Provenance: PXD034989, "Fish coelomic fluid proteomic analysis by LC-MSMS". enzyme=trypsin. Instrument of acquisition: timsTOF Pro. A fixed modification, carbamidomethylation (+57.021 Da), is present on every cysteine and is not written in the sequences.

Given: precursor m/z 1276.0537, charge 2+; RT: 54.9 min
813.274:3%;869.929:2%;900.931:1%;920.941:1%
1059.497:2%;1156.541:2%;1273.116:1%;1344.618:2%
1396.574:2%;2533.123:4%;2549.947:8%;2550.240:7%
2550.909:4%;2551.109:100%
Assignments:
y9: 1059.497
y10: 1156.541
y12: 1344.618
y16^2: 869.929
b7: 813.274
prec: 2551.109
Candidates:
1) SDEYGCTPPTVTSPPEESIEAER (60%)
Precursor neutral mass: 2550.093 Da